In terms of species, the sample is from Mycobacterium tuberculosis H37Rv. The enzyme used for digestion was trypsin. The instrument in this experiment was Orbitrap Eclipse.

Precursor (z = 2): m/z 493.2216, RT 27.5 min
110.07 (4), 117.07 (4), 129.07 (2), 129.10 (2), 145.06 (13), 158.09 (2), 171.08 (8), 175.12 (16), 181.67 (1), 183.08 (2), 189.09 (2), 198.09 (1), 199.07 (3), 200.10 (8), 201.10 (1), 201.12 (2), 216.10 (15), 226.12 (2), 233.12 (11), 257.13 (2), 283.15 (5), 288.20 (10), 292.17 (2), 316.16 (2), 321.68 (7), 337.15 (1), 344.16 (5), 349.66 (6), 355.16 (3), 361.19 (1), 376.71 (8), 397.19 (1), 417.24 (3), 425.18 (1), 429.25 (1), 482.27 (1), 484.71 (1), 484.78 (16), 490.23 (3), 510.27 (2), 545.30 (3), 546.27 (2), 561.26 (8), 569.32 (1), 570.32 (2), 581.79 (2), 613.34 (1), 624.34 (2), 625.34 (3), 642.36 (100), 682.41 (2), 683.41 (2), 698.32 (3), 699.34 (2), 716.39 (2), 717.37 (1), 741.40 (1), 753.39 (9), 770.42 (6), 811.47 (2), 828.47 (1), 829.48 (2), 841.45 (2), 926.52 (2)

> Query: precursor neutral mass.
984.429 Da = 2 × (m/z − 1.00728).

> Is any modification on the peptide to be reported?
No.

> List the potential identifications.
DTAHAEADR
Est. probability: 99%
Also possible: none close

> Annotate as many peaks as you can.
110.07 = immonium H, 158.09 = y1-17, 175.12 = y1, 189.09 = a2, 199.07 = b2-18, 344.16 = y3-17, 349.66 = y6^2, 361.19 = y3, 397.19 = a4, 425.18 = b4, 484.71 = precursor-17^2, 490.23 = y4, 561.26 = y5, 698.32 = y6